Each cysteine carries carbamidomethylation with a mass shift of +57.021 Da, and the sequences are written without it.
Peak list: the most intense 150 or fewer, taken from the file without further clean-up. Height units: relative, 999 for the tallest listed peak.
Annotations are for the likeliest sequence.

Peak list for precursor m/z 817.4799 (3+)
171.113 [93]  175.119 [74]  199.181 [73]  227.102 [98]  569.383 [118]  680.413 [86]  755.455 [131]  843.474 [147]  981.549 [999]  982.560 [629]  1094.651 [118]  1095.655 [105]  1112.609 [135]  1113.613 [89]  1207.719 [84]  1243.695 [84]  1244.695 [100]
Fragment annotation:
175.12  y1
227.10  int. PE
569.38  y5
680.41  b6
755.46  y6
843.47  b7
981.55  y8
982.56  y8 isotope
1094.65  y9
1095.66  y9 isotope
1112.61  b10-H2O
1113.61  b10-H2O isotope
1207.72  y10
1243.70  b11
1244.70  b11 isotope
Candidates: {"LRPDVVYVSTIIIPEWPLIAR": 0.90}
Elemental formula: C117H188N28O29; Monoisotopic mass: 2449.4097 Da; Share of listed intensity explained: 95%; Residues whose order the peaks leave open: L1-V6, V8-I11, P14-E15, P17-A20

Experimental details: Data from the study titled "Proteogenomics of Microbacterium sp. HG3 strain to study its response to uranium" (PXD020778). Organism(s): Microbacterium sp. Protein digestion was performed with trypsin. For these measurements the instrument was Q Exactive HF.